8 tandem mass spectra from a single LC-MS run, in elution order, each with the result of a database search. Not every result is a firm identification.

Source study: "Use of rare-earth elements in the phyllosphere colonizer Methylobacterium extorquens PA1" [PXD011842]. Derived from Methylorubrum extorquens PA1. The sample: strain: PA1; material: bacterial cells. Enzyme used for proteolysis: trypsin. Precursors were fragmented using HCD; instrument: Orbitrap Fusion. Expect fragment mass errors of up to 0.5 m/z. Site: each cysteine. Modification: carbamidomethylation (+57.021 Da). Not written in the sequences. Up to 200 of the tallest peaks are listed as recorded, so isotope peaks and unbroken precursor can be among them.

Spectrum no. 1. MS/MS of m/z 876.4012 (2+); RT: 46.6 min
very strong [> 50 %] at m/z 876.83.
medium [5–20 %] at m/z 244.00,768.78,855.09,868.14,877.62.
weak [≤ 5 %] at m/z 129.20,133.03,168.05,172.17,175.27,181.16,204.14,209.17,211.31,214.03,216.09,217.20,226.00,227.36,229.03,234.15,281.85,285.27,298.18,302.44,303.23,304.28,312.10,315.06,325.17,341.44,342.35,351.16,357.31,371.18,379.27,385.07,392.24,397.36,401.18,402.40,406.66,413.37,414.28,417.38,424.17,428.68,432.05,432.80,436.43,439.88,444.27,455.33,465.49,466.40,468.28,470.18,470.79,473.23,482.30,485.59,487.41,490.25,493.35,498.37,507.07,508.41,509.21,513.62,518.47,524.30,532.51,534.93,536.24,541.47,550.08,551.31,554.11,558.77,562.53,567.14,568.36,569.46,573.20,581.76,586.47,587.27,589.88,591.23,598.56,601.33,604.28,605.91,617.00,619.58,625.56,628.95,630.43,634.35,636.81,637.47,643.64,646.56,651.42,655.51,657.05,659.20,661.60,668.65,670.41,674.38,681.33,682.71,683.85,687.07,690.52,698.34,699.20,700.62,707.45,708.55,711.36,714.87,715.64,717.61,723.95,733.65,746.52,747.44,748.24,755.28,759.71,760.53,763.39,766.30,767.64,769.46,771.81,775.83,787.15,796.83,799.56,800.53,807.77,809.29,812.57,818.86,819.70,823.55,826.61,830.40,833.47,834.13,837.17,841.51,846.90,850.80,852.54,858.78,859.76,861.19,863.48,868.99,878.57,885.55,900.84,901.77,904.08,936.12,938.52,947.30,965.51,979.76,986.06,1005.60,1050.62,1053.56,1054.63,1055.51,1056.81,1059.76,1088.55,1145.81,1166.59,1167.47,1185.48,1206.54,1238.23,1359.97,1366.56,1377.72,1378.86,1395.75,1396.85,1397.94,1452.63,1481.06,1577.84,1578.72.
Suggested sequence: DQIGTALN[+0.9840]GDHYYQR (0.98)
Neutral mass: 1750.788 Da
Peak annotations:
| m/z | ion |
|---|---|
| 244.00 | b2 |
| 1053.56 | y8 |
| 175.27 | y1 |
| 938.52 | y7 |
| 698.34 | y12++ |
| 1395.75 | y12 |
| 619.58 | y10++ |
| 466.40 | y3 |
| 498.37 | b5-NH3 |
| 818.86 | y14++ |
| 1396.85 | y12 M+1 |
| 568.36 | b6-H2O |
| 1166.59 | y9 |
| 586.47 | b6 |
| 863.48 | y6-H2O |
| 303.23 | y2 |
| 357.31 | b3 |
| 1377.72 | y12-H2O |
| 397.36 | b4-NH3 |
| 1577.84 | b14 |
| 285.27 | y2-H2O |
| 1578.72 | b14 M+1 |

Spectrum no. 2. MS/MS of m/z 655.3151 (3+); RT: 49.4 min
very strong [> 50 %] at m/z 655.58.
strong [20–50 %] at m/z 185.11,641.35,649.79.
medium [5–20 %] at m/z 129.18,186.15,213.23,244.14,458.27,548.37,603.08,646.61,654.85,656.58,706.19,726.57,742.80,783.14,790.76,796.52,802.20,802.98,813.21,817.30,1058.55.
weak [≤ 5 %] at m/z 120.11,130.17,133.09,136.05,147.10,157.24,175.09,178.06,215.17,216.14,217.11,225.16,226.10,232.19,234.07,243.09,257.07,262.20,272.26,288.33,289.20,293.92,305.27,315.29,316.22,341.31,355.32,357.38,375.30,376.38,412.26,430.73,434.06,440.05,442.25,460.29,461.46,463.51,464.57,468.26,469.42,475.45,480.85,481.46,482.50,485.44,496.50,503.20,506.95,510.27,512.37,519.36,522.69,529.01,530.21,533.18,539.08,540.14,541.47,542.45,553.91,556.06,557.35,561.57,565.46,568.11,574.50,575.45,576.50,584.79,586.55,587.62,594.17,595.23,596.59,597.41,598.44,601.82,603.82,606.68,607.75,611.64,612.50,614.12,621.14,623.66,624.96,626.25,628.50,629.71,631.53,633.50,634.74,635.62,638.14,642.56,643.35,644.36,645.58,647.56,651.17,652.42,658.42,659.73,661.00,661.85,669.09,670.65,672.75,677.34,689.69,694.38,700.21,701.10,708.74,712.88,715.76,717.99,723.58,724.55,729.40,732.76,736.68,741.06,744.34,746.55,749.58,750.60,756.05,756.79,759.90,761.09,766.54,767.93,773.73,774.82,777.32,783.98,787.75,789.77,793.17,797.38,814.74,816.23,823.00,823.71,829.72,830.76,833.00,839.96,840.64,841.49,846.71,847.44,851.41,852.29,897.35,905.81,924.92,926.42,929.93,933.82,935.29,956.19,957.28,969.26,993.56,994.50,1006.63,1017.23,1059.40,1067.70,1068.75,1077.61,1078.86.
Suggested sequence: [+43.0058]-NGGKLEESLDEYKPEGR (0.85)
Protein: MxaD protein (mxaD, Q49142)
Organism: Methylorubrum extorquens
Neutral mass: 1962.923 Da
Peak annotations:
| m/z | ion |
|---|---|
| 802.20 | b14++ |
| 458.27 | y4 |
| 603.08 | y16+++ |
| 783.14 | y13++ |
| 244.14 | a3 |
| 726.57 | y12++ |
| 586.55 | y5 |
| 175.09 | y1 |
| 232.19 | y2 |
| 375.30 | y6++ |
| 136.05 | immonium Y |
| 993.56 | y8 |
| 587.62 | y5 M+1 |

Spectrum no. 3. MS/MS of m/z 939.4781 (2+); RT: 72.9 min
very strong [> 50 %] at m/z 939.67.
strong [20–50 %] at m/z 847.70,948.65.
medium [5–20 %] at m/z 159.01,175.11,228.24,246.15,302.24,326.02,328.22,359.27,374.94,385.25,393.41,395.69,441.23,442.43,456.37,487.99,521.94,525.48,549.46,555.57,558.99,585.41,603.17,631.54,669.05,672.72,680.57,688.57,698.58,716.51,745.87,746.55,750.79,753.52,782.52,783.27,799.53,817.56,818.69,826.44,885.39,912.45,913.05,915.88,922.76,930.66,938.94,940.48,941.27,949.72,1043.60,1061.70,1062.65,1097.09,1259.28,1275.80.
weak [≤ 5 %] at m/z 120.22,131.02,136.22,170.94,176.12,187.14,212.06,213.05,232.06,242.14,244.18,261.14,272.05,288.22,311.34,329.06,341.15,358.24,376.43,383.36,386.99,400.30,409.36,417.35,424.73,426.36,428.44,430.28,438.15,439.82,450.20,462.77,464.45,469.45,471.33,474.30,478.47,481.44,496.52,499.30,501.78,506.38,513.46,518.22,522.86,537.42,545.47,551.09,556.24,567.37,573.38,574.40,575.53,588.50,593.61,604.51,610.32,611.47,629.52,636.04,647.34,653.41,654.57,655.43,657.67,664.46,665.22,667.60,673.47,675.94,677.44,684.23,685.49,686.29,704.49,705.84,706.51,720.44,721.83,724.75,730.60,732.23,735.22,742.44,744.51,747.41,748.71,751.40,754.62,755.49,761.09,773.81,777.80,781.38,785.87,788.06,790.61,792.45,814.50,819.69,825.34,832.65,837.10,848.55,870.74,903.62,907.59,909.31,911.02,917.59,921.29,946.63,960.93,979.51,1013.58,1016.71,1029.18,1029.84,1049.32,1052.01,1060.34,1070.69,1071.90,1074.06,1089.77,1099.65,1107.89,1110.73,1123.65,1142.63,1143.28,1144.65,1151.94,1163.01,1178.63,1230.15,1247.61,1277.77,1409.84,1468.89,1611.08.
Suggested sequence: SGTLDELTLTTN[+0.9840]GSQLAR (0.95)
Protein: GTP 3',8-cyclase (moaA, A0A2N9AQZ0)
Organism: Methylorubrum extorquens
Neutral mass: 1876.942 Da
Peak annotations:
| m/z | ion |
|---|---|
| 948.65 | y9 |
| 847.70 | y8 |
| 746.55 | y7 |
| 1061.70 | y10 |
| 631.54 | y6 |
| 246.15 | b3 or y2 |
| 817.56 | b8 |
| 799.53 | b8-H2O |
| 175.11 | y1 |
| 698.58 | b7-H2O |
| 949.72 | y9 M+1 |
| 456.37 | b5-H2O |
| 716.51 | b7 |
| 228.24 | b3-H2O |
| 585.41 | b6-H2O |
| 818.69 | b8 M+1 |
| 1062.65 | y10 M+1 |
| 1275.80 | y12 |
| 474.30 | b5 |
| 469.45 | y4-H2O |
| 747.41 | y7 M+1 |
| 848.55 | y8 M+1 |
| 1144.65 | y11-H2O |

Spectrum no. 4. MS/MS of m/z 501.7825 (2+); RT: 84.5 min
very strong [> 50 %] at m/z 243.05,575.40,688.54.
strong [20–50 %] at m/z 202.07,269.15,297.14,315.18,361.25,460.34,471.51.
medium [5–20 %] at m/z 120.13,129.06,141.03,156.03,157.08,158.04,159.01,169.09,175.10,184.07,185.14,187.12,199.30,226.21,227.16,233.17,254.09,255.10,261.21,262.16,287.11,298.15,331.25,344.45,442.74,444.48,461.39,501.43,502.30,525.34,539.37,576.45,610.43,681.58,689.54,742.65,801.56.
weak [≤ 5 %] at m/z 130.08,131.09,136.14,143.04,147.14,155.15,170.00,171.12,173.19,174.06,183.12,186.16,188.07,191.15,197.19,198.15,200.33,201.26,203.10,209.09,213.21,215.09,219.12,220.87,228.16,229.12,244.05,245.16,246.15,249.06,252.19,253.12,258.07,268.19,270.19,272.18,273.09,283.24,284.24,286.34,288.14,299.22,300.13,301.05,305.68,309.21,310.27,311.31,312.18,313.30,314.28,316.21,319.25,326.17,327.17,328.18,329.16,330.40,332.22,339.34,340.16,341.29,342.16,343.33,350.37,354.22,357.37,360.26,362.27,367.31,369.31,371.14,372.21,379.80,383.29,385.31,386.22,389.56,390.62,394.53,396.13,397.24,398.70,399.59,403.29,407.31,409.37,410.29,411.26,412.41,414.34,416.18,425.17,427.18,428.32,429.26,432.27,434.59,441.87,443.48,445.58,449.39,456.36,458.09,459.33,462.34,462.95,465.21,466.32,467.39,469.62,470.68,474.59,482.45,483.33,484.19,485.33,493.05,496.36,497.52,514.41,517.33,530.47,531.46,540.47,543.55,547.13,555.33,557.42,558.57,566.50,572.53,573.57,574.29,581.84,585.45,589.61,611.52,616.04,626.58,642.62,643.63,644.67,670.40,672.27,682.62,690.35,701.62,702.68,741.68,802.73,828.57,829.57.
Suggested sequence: [+43.0058]-GTLLDVVSR (0.60)
Neutral mass: 1001.550 Da
Peak annotations:
| m/z | ion |
|---|---|
| 575.40 | y5 |
| 688.54 | y6 |
| 460.34 | y4 |
| 297.14 | b3-H2O |
| 315.18 | b3 |
| 202.07 | b2 |
| 361.25 | y3 |
| 175.10 | y1 |
| 262.16 | y2 |
| 576.45 | y5 M+1 |
| 689.54 | y6 M+1 |
| 287.11 | a3 |
| 184.07 | b2-H2O |
| 461.39 | y4 M+1 |
| 428.32 | b4 |
| 410.29 | b4-H2O |
| 362.27 | y3 M+1 |

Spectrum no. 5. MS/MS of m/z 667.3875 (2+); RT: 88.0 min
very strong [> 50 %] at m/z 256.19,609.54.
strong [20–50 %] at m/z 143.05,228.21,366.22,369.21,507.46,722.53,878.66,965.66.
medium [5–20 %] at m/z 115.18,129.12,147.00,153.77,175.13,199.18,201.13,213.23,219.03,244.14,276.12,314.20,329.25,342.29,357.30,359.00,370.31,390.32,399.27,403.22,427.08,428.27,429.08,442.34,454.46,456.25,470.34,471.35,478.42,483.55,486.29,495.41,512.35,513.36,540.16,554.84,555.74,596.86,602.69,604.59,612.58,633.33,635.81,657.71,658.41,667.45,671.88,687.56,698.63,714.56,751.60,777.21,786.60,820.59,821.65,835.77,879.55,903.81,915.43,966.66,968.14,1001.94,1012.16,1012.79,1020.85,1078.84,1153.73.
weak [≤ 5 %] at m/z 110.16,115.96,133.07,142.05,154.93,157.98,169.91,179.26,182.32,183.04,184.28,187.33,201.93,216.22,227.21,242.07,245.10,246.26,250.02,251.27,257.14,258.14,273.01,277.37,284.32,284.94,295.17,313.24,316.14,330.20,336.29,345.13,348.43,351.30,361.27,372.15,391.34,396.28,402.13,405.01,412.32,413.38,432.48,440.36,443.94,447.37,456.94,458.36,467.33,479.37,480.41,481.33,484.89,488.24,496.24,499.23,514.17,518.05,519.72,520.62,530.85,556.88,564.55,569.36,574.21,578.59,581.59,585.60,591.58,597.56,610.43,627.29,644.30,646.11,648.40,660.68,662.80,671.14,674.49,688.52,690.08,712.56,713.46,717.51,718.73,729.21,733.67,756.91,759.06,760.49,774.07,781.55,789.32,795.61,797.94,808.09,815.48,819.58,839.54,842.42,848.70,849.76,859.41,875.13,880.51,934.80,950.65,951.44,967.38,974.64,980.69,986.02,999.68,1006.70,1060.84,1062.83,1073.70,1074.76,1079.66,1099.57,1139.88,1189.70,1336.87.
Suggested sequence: [+43.0058]-VILSGVLPMHPK (0.90)
Protein: DNA-directed RNA polymerase subunit beta' (rpoC, A9W8N9)
Organism: Methylorubrum extorquens
Neutral mass: 1332.760 Da
Peak annotations:
| m/z | ion |
|---|---|
| 256.19 | b2 |
| 609.54 | y5 |
| 965.66 | y9 |
| 369.21 | b3 |
| 143.05 | b1 |
| 722.53 | y6 |
| 228.21 | a2 |
| 878.66 | y8 |
| 244.14 | y2 |
| 1078.84 | y10 |
| 513.36 | b5 |
| 495.41 | b5-H2O or y4-NH3 |
| 612.58 | b6 |
| 147.00 | y1 |
| 129.12 | y1-H2O |
| 540.16 | y10++ |
| 966.66 | y9 M+1 |
| 483.55 | y9++ |
| 821.65 | y7 |
| 115.18 | a1 |
| 512.35 | y4 |
| 879.55 | y8 M+1 |
| 610.43 | y5 M+1 |
| 351.30 | b3-H2O |
| 1079.66 | y10 M+1 |
| 514.17 | b5 M+1 |
| 110.16 | immonium H |

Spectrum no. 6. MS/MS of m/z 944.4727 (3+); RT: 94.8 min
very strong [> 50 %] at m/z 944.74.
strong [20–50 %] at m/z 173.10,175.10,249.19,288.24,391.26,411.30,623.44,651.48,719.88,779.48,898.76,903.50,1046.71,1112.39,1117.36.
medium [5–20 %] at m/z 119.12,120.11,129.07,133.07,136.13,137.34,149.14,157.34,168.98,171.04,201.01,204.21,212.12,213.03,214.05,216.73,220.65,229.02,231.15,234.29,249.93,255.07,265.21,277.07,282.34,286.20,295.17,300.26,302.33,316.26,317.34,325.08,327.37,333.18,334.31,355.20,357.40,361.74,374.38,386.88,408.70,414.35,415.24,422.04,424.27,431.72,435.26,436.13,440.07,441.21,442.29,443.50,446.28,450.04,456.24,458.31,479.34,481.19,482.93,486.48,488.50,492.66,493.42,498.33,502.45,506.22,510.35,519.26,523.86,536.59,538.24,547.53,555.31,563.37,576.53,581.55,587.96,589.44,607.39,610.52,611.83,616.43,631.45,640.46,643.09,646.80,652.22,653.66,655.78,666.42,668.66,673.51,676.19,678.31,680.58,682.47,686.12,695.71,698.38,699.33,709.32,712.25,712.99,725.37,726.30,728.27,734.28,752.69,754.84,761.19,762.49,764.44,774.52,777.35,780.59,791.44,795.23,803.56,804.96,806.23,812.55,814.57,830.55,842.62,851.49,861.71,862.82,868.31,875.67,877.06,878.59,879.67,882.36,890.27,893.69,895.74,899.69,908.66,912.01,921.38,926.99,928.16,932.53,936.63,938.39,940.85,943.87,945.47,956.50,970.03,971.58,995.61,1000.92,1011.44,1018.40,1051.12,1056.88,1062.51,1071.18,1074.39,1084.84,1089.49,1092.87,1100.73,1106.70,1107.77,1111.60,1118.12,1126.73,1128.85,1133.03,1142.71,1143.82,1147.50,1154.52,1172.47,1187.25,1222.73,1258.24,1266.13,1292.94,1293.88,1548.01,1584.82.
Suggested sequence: LYNFAMSLTKN[+0.9840]PSAADDLVQDTFLR (0.45) / LYNFAMSLTKNPSAADDLVQ[+0.9840]DTFLR (0.25) / LYNFAMSLTKNPSAADDLVQDTFLR with an M+1 precursor (0.10)
Neutral mass: 2830.396 Da
Peak annotations (top candidate):
| m/z | ion |
|---|---|
| 1046.71 | y19++ |
| 779.48 | y6 |
| 391.26 | b3 |
| 249.19 | a2 |
| 175.10 | y1 |
| 288.24 | y2 |
| 1112.39 | y20++ |
| 651.48 | y5 |
| 780.59 | y6 M+1 |
| 814.57 | y22+++ |
| 136.13 | immonium Y |
| 878.59 | y7 |
| 682.47 | y12++ or b12-H2O++ |
| 806.23 | b15++ |
| 774.52 | y14++ |
| 120.11 | immonium F |
| 435.26 | y3 |
| 1106.70 | y9 |
| 538.24 | b4 |

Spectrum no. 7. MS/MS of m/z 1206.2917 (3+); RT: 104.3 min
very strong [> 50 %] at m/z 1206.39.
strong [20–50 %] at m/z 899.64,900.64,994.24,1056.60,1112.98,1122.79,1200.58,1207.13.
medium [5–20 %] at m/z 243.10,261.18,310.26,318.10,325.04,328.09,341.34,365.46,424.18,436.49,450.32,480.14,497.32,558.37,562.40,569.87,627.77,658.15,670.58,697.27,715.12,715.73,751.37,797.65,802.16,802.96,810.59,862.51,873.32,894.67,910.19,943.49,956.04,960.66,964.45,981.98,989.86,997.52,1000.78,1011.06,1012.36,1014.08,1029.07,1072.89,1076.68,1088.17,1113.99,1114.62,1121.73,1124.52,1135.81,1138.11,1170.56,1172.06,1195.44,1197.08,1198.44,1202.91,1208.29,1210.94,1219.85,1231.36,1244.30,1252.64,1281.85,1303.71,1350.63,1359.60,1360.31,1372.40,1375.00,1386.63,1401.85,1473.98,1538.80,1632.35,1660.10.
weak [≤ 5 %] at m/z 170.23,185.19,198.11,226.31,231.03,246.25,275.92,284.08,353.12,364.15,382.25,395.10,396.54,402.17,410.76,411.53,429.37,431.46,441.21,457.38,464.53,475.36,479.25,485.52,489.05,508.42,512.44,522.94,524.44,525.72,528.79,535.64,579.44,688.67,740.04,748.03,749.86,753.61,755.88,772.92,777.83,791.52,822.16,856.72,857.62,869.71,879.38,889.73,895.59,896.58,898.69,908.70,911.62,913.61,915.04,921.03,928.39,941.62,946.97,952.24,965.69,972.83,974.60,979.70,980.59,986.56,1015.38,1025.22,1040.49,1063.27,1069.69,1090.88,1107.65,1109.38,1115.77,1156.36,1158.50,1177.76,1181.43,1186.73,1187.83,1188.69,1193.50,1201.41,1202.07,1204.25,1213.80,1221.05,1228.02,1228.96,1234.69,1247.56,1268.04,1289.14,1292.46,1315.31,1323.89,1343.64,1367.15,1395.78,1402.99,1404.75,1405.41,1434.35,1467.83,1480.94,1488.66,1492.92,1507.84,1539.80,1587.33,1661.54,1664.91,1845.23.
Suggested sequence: GQGIANPIGYFHHIPWPAADVFN[+0.9840]TLPASNELLR (0.20) / GQGIANPIGYFHHIPWPAADVFNTLPASNELLR with an M+1 precursor (0.10)
The 1 Da shift has two readings: isotope or deamidation.
Neutral mass: 3615.853 Da
Peak annotations (top candidate):
| m/z | ion |
|---|---|
| 899.64 | y8 |
| 1112.98 | y20++ |
| 1056.60 | y19++ |
| 900.64 | y8 M+1 |
| 1538.80 | y27++ |
| 1359.60 | b25++ |
| 1012.36 | y9 |
| 1121.73 | b21++ |
| 802.16 | y7 |
| 1252.64 | b23++ |
| 751.37 | b8 |
| 943.49 | b17++ |
| 915.04 | y17++ |
| 522.94 | b6-H2O |
| 753.61 | b14++ |
| 1488.66 | b14-NH3 |
| 1405.41 | y24++ |

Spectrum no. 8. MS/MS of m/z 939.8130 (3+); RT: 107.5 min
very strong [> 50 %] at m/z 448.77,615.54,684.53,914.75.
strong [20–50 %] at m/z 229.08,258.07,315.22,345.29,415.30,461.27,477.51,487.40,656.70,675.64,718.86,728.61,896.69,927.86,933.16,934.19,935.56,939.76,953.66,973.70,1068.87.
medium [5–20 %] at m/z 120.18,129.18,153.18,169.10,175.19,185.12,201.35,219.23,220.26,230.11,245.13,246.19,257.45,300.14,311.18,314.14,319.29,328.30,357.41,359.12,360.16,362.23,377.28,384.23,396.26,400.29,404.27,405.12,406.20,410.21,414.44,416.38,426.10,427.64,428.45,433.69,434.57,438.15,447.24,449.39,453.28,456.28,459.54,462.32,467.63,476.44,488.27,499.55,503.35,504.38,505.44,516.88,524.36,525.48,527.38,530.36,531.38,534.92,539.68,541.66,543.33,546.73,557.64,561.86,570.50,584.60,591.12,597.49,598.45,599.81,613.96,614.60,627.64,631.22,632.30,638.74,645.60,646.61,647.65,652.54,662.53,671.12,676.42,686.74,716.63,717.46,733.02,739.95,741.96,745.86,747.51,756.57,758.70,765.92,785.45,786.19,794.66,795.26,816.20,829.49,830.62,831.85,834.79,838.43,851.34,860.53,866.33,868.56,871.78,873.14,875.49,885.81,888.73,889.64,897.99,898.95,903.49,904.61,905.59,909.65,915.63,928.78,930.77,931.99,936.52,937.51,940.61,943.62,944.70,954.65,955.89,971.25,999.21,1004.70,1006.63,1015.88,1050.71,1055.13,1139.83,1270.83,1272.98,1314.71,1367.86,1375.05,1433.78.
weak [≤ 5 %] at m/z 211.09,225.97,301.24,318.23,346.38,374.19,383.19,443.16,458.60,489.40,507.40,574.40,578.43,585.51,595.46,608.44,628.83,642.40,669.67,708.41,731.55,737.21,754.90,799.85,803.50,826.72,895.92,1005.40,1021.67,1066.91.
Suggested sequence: AGADIVEFGLPFTDPM[+15.9949]ADGPAIQAAGLR with an M+1 precursor (0.50) / AGADIVEFGLP[+15.9949]FTDPMADGPAIQAAGLR with an M+1 precursor (0.35)
The site of the modification is ambiguous.
Protein: Tryptophan synthase alpha chain (trpA, A9VWE9)
Organism: Methylorubrum extorquens
Neutral mass: 2816.417 Da (M+1 peak)
Peak annotations (top candidate):
| m/z | ion |
|---|---|
| 615.54 | y6 |
| 448.77 | y9++ |
| 896.69 | y9 |
| 345.29 | y3 |
| 953.66 | y10 |
| 477.51 | y10++ |
| 487.40 | y5 |
| 973.70 | b10 |
| 315.22 | b4 |
| 1068.87 | y11 |
| 728.61 | y7 |
| 175.19 | y1 |
| 1139.83 | y12 |
| 416.38 | y4 |
| 954.65 | y10 M+1 |
| 527.38 | b6 |
| 860.53 | b9 |
| 120.18 | immonium F |
| 428.45 | b5 |
| 129.18 | b2 |
| 534.92 | y11++ |
| 1433.78 | b14 |
| 597.49 | y6-H2O |
| 1050.71 | y11-H2O |
| 488.27 | y5 M+1 |
| 803.50 | b8 |